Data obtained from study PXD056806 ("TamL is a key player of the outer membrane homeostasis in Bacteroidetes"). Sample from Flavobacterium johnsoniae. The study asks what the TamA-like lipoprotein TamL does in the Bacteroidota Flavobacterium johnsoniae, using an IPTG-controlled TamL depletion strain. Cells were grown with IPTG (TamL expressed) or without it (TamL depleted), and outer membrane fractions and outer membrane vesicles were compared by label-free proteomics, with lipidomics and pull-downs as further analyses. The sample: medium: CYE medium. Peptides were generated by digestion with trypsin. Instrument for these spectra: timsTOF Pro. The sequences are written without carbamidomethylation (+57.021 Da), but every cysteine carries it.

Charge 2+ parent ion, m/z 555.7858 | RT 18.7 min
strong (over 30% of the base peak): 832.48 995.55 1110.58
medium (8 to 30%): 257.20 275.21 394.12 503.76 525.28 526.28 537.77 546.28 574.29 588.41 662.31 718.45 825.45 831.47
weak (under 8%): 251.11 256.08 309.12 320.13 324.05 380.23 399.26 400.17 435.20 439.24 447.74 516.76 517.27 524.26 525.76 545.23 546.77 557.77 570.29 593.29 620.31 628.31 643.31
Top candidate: DYDETVIKK
Confidence: 0.99
PTMs: none | Theoretical neutral mass: 1109.5605 Da | Precursor mass error: -3.1 ppm | Intensity explained: 34% | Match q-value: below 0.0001 | Protein's organism: Flavobacterium johnsoniae | Precursor neutral mass: 1109.557 Da | Residues whose order the peaks leave open: T5-I7
Fragment assignments: y2 (275.21), y5 (588.41), y7 (832.48), y8 (995.55), b3 (394.12), y2-18 (257.20), a2 (251.11)